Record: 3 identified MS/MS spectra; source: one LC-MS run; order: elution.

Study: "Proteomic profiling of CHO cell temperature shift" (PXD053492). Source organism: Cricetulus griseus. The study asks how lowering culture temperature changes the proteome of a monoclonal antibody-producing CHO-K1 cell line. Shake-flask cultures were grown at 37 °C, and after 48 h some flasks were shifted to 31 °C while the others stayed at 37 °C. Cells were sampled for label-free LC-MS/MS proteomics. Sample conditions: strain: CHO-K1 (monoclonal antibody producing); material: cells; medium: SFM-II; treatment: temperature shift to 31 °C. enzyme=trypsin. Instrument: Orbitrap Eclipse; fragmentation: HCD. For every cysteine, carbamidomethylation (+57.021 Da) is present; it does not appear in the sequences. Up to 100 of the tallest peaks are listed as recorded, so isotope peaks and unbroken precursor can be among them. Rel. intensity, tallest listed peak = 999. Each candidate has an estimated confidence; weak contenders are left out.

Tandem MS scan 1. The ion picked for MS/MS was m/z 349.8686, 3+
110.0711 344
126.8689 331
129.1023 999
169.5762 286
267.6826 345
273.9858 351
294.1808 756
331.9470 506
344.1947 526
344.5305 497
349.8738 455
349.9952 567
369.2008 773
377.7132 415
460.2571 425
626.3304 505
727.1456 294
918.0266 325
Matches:
1) KKRPEDFK (90%)
Modifications: none; Monoisotopic mass: 1046.5873 Da; Error: -3.2 ppm; Share of listed intensity explained: 50%; Bonds covered: 3 of 7; Measured neutral mass: 1046.584 Da
Fragment ions: b2 2+ (129.1023) | b6-NH3 2+ (369.2008) | y2 (294.1808) | precursor-NH3 3+ (344.1947) | precursor-NH3 3+ 13C (344.5305) | y7 2+ (460.2571) | b6 2+ (377.7132)

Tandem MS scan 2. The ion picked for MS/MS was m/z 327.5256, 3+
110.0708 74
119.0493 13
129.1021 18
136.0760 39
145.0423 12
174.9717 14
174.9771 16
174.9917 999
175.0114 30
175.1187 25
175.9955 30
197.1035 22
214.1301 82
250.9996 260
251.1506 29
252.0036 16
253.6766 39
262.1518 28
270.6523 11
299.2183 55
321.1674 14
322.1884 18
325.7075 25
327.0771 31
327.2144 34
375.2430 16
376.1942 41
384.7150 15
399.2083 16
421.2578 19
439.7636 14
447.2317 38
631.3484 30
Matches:
1) VIHAIANSR (90%)
Modifications: none; Monoisotopic mass: 979.5563 Da; Error: -1.4 ppm; Share of listed intensity explained: 13%; Bonds covered: 7 of 8; Protein match: Poly(A)-specific ribonuclease PARN (Parn, A0A9J7GF52); Species: Cricetulus griseus; Measured neutral mass: 979.555 Da
Fragment ions: imm H (110.0708) | y3 (376.1942) | y4 (447.2317) | y6 (631.3484) | y2 (262.1518) | y1 (175.1187) | b4 (421.2578) | y7 2+ (384.7150)

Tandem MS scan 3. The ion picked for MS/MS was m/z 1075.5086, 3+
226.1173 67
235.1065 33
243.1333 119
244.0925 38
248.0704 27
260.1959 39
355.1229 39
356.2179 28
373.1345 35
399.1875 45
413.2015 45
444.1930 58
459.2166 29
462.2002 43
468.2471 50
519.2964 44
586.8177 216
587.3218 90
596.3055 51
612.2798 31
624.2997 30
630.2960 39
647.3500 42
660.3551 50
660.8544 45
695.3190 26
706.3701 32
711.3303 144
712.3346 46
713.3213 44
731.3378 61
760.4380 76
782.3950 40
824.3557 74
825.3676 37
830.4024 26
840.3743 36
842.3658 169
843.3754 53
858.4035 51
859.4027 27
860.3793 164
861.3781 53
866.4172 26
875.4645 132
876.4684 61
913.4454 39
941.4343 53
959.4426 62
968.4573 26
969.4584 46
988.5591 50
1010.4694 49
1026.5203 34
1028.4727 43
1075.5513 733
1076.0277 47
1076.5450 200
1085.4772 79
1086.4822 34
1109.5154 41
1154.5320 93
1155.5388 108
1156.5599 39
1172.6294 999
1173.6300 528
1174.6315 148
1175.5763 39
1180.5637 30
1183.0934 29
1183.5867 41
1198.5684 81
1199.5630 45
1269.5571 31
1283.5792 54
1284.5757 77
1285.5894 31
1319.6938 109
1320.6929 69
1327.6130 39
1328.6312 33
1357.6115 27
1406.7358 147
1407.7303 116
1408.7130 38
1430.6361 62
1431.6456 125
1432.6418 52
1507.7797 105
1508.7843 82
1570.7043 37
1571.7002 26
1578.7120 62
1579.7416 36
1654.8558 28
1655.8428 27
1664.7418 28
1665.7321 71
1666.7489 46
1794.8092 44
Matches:
1) TLSCPATEPQIEQDFTSFPSIDLQQMLK (90%)
Modifications: only the fixed ones; Monoisotopic mass: 3223.5417 Da; Error: -11.7 ppm; Share of listed intensity explained: 62%; Bonds covered: 18 of 27; Measured neutral mass: 3223.504 Da
Fragment ions: y10 (1172.6294) | y10 13C (1173.6300) | y10 2+ (586.8177) | b8-H2O (842.3658) | b8 (860.3793) | y10 13C2 (1174.6315) | y12 (1406.7358) | PQIEQD internal (711.3303) | y7 (875.4645) | y12 13C (1407.7303) | y11 (1319.6938) | y13 (1507.7797) | y10 2+ 13C (587.3218) | y13 13C (1508.7843) | b11 (1198.5684) | b10 (1085.4772) | y6 (760.4380) | y11 13C (1320.6929) | PQ internal (226.1173) | y7 13C (876.4684) | b7 (731.3378) | b4-H2O (444.1930) | b8 13C (861.3781) | b8-H2O 13C (843.3754) | PQIEQ internal (596.3055) | y8 (988.5591) | y11 2+ (660.3551) | EPQI internal (468.2471) | PQIEQD internal 13C (712.3346) | y11 2+ 13C (660.8544) | b11 13C (1199.5630) | PATE internal (399.1875) | PSID internal (413.2015) | y4 (519.2964) | b7-H2O (713.3213) | b4 (462.2002) | y5 (647.3500) | y20 2+ 13C (1183.5867) | b12 (1327.6130) | EQD-H2O internal (355.1229) | y2 (260.1959) | b6 (630.2960) | QD internal (244.0925) | b14 (1570.7043) | EQD internal (373.1345) | b10 13C (1086.4822) | SF internal (235.1065) | b6-H2O (612.2798) | b11-H2O (1180.5637) | PATEPQ internal (624.2997) | y20 2+ (1183.0934) | y14 (1654.8558) | SC internal (248.0704) | b14 13C (1571.7002)
Probably mixed in: IEIESFFEGEDFSETLTR (2+, m/z 1074.99): b2 (243.1333) | b3 (356.2179) | y6 (706.3701) | y10 (1154.5320) | y11 (1283.5792) | y12 (1430.6361) | y14 (1664.7418)